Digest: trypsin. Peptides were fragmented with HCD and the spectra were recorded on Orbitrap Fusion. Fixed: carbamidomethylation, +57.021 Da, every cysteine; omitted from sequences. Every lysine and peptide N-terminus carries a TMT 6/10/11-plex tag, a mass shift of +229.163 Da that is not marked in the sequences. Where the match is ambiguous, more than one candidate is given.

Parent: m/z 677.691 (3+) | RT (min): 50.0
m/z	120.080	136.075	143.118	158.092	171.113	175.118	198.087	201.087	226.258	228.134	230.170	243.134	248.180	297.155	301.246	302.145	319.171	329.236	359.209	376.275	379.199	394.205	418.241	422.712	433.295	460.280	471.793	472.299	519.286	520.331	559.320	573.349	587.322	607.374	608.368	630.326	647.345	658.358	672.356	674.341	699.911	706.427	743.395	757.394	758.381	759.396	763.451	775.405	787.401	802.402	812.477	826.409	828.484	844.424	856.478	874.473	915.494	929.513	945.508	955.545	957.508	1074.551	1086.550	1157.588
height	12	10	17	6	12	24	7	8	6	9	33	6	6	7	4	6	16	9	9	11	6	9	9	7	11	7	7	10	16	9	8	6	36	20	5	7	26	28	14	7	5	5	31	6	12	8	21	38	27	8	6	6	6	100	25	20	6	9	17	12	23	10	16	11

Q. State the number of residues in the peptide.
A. The peptide is 17 residues long.

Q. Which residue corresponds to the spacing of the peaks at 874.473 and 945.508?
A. A difference of 71.035 is observed; it matches alanine (A), residue mass 71.037.

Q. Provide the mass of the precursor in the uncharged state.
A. First m/z − 1.00728, then × 3: 2030.051 Da.

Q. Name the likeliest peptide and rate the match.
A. ELDAEGLEAVQQTVGSR (99%)

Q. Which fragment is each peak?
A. 175.118 (y1), 319.171 (y3), 418.241 (y4), 519.286 (y5), 647.345 (y6), 775.405 (y7), 874.473 (y8), 945.508 (y9), 1074.551 (y10), 359.209 (b1), 472.299 (b2), 587.322 (b3), 658.358 (b4), 787.401 (b5), 844.424 (b6), 957.508 (b7), 1086.550 (b8), 1157.588 (b9), 158.092 (y1-NH3), 302.145 (y3-NH3), 757.394 (y7-H2O), 758.381 (y7-NH3), 379.199 (y7-H2O++), 826.409 (b6-H2O), 929.513 (a7), 143.118 (internal GL-CO), 171.113 (internal GL), 201.087 (internal AE), 228.134 (internal VQ), 243.134 (internal LE), 230.170 (whole tag)

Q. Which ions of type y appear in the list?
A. y1, y3, y4, y5, y6, y7, y8, y9 and y10.

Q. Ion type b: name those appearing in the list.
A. b1, b2, b3, b4, b5, b6, b7, b8 and b9.

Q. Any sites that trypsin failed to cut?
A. It has none.

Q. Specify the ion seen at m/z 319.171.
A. The ion at m/z 319.171 is y3, corresponding to the last 3 residues (GSR), charge 1+.